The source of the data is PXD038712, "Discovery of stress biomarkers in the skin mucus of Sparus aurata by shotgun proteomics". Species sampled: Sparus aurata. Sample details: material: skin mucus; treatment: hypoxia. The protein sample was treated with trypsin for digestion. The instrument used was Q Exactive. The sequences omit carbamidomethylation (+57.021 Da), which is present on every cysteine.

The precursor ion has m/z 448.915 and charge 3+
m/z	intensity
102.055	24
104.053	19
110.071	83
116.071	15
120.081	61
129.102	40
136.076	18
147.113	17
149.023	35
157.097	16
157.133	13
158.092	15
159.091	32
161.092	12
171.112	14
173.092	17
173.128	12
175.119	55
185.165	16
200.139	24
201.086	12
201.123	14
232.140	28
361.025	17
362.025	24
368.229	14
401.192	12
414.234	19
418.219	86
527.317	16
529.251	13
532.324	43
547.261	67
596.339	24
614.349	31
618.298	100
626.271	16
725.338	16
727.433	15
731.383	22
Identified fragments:
m/z 175.12: y1
m/z 232.14: y2
m/z 418.22: y3
m/z 547.26: y4
m/z 618.30: y5
m/z 731.38: y6
m/z 414.23: b4
m/z 527.32: b5
m/z 614.35: b6
m/z 727.43: b7
m/z 158.09: y1-NH3
m/z 401.19: y3-NH3
m/z 529.25: y4-H2O
m/z 596.34: b6-H2O
m/z 171.11: int. VA
m/z 173.09: int. AE-CO
m/z 173.13: int. IS-CO
m/z 201.09: int. AE
m/z 201.12: int. IS
m/z 102.06: E immonium
m/z 159.09: W immonium
Possible identities:
* KVADISLAEWGR 0.99
Calculated mass: 1343.7197 Da | Explained intensity: 56% | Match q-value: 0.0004 | Protein: adenosylhomocysteinase (AHCY, A0A671UQ44) | Protein positions: 8-19 | Organism: Sparus aurata | Precursor neutral mass: 1343.723 Da